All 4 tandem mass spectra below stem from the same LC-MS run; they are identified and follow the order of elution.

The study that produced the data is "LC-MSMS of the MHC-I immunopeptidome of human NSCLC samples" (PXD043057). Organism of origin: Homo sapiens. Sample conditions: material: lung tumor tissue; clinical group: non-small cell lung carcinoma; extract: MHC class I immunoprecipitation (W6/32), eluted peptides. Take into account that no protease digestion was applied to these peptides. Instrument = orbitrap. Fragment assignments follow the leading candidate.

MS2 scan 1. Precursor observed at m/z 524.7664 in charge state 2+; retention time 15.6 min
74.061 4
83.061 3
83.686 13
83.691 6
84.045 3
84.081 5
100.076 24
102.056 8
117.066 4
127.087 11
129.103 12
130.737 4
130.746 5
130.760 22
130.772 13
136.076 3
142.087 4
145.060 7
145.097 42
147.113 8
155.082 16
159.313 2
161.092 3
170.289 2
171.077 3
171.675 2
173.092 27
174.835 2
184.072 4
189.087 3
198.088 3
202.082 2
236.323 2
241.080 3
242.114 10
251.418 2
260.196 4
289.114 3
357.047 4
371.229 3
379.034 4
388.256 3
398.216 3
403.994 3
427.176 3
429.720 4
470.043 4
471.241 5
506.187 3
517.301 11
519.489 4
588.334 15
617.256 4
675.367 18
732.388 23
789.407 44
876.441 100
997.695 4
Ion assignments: 147.113 [y1] | 260.196 [y2] | 388.256 [y3] | 517.301 [y4] | 588.334 [y5] | 675.367 [y6] | 732.388 [y7] | 789.407 [y8] | 876.441 [y9] | 173.092 [b2] | 129.103 [y1-H2O] | 371.229 [y3-NH3] | 429.720 [y9-H2O++] | 155.082 [b2-H2O] | 242.114 [b3-H2O] | 145.097 [a2] | 117.066 [SG-CO internal] | 145.060 [SG internal] | 161.092 [TS-CO internal] | 171.077 [TS-H2O internal] | 184.072 [SGG-H2O internal] | 189.087 [TS internal] | 202.082 [SGG internal] | 289.114 [SGGS internal] | 74.061 [T immonium] | 84.045 [E-H2O immonium] | 84.081 [K-NH3 immonium] | 102.056 [E immonium]
Proposed peptide: ATSGGSAEQIK
Match probability: 99%
Calculated mass: 1047.5197 Da
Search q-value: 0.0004

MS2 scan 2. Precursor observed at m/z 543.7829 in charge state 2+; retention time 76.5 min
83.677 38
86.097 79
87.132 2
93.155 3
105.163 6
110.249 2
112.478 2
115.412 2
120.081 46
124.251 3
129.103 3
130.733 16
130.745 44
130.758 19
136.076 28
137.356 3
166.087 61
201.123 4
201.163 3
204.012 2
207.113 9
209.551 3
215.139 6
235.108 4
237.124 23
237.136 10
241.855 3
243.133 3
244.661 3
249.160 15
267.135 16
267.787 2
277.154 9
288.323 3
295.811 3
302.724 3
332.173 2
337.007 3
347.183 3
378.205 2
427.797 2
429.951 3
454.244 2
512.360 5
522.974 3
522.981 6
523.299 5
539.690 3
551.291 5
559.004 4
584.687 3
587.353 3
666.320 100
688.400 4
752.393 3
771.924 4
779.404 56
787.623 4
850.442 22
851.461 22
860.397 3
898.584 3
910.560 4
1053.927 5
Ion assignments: 166.087 [y1] | 237.124 [y2] | 237.136 [b2] | 551.291 [b5] | 666.320 [b6] | 779.404 [b7] | 850.442 [b8] | 347.183 [b3-H2O] | 523.299 [a5] | 86.097 [L/I immonium] | 120.081 [F immonium]
Proposed peptide: HVQSVDIAAF
Match probability: 99%
Calculated mass: 1085.5506 Da
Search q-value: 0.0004

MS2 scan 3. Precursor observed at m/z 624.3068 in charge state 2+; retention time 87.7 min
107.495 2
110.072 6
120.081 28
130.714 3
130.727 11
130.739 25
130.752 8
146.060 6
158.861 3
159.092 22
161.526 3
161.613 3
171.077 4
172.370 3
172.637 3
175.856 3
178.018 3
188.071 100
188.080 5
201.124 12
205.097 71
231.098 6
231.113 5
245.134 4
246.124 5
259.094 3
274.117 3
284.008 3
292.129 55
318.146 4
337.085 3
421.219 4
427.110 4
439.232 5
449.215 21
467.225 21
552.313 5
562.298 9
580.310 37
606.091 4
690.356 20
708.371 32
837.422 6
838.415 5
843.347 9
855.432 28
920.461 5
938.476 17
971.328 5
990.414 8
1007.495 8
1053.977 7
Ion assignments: 205.097 [y1] | 292.129 [y2] | 467.225 [b4] | 580.310 [b5] | 708.371 [b6] | 855.432 [b7] | 274.117 [y2-H2O] | 449.215 [b4-H2O] | 562.298 [b5-H2O] | 690.356 [b6-H2O] | 837.422 [b7-H2O] | 838.415 [b7-NH3] | 938.476 [b8-H2O] | 201.124 [a2] | 439.232 [a4] | 552.313 [a5] | 110.072 [H immonium] | 120.081 [F immonium] | 159.092 [W immonium]
Proposed peptide: EVTHIQFTSW
Match probability: 99%
Calculated mass: 1246.5982 Da
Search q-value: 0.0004

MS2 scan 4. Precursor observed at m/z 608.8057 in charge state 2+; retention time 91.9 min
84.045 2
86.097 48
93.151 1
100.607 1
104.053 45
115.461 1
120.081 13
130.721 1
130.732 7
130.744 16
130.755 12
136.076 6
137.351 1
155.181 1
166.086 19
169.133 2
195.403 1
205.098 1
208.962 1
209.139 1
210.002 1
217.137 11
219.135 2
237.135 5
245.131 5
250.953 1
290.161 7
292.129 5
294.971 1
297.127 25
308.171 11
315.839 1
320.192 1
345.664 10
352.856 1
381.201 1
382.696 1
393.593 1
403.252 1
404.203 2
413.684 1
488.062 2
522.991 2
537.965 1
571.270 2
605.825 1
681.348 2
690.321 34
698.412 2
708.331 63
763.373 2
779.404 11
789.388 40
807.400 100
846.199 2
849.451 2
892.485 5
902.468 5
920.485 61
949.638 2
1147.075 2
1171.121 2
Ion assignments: 166.086 [y1] | 297.127 [y2] | 237.135 [b2] | 308.171 [b3] | 708.331 [b7] | 807.400 [b8] | 404.203 [b8++] | 920.485 [b9] | 290.161 [b3-H2O] | 690.321 [b7-H2O] | 345.664 [b7-H2O++] | 789.388 [b8-H2O] | 902.468 [b9-H2O] | 209.139 [a2] | 779.404 [a8] | 892.485 [a9] | 217.137 [LM-CO internal] | 245.131 [LM internal] | 86.097 [L/I immonium] | 104.053 [M immonium] | 120.081 [F immonium]
Proposed peptide: HVAPSDTVLMF
Match probability: 99%
Calculated mass: 1215.5958 Da
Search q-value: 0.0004